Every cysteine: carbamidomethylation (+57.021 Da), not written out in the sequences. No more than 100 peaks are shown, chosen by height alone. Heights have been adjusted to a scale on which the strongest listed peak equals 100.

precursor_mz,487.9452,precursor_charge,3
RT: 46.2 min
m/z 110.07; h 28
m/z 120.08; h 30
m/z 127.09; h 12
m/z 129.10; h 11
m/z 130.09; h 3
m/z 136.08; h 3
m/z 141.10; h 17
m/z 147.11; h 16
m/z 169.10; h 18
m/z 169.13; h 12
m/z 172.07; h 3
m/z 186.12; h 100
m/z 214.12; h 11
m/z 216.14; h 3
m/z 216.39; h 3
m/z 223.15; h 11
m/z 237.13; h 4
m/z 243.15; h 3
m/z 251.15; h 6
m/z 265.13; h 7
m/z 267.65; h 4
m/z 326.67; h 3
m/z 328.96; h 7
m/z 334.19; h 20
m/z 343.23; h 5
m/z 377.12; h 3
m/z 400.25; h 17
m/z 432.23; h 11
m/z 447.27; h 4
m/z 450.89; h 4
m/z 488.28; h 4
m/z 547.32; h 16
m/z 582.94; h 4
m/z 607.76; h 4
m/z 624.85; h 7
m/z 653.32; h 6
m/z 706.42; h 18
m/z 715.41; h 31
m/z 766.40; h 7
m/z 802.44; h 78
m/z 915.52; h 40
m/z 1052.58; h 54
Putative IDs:
- NVPVHISPAFGPVK (confidence 0.99)
Chemical formula: C69H108N18O17
Error: -0.1 ppm
Measured neutral mass: 1460.814 Da
Order not fixed by the main ion series: N1-V2, P3-V4, P8-A9, P12-V13
Peaks accounted for:
110.07,imm H
120.08,imm F
129.10,y1-H2O+
130.09,y1-NH3+
141.10,int PA-CO
147.11,y1+
169.10,int PA
186.12,a2+
214.12,b2+
223.15,int HI-CO
237.13,int VH
251.15,int HI
334.19,int PVH
343.23,y3+
400.25,y4+
447.27,int PVHI
547.32,y5+
624.85,y12++
715.41,y7+
802.44,y8+
915.52,y9+
1052.58,y10+

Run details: The material is from Paramecium tetraurelia. Protease used: trypsin. Source instrument: timsTOF Pro 2.